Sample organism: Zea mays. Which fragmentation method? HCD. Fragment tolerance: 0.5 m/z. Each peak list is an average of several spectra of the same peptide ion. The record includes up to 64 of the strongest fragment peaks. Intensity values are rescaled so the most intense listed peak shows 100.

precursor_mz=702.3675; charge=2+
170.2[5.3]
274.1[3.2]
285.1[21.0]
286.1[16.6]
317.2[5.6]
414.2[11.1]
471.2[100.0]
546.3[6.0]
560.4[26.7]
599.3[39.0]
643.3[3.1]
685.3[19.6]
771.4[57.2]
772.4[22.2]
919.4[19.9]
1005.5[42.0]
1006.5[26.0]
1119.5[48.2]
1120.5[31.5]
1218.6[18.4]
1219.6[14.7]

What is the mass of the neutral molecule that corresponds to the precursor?
By the relation M = (m/z − 1.00728) × 2, M is 1402.720 Da.

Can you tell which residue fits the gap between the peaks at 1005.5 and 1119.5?
A difference of 114.0 is observed; it matches asparagine (N), residue mass 114.0.

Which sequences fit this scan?
GQVNSFGDKPGGLK
Confidence: 0.99
Also possible: nothing close

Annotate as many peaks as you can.
- y3, 317.2
- y5, 471.2
- y6, 599.3
- y8, 771.4
- y10, 1005.5
- y11, 1119.5
- y11²⁺, 560.4
- y12, 1218.6
- b3, 285.1
- y8+i, 772.4
- y10+i, 1006.5
- y11+i, 1120.5
- y12+i, 1219.6

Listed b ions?
b3.

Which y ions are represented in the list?
y3, y5, y6, y8, y10, y11 and y12.

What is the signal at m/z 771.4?
It is y8 at m/z 771.4: the last 8 residues (GDKPGGLK), charge 1+.

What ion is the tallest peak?
The annotation at m/z 471.2 is y5, which stands for the last 5 residues (PGGLK), charge 1+.